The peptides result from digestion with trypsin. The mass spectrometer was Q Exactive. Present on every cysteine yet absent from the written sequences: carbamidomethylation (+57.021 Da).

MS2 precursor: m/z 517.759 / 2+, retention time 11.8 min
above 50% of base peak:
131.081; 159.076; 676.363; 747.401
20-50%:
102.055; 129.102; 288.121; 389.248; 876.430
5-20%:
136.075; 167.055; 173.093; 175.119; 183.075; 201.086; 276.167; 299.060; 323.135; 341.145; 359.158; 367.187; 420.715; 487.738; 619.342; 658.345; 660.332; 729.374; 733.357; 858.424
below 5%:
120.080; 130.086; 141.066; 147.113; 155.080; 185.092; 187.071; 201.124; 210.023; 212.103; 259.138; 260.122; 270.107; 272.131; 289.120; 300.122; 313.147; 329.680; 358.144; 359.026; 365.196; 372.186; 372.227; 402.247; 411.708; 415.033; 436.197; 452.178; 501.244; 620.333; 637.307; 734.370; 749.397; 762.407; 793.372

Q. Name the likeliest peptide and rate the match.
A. SAEAGTELTR
Certainty: 99%

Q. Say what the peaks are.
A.
102.06 E immonium
131.08 a2
141.07 b2-H2O
159.08 b2
173.09 internal AE-CO
175.12 y1
183.08 internal AE-H2O
201.09 internal AE
259.14 y2-NH3
260.12 a3
270.11 b3-H2O
276.17 y2
288.12 b3
329.68 y6-H2O++
341.15 b4-H2O
359.16 b4
365.20 y7-H2O++
372.23 y3-NH3
389.25 y3
619.34 y5
658.35 y6-H2O
676.36 y6
747.40 y7
858.42 y8-H2O

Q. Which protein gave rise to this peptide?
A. Protein LiaH (liaH, O32201), residues 186 to 195.

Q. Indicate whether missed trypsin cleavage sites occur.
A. No.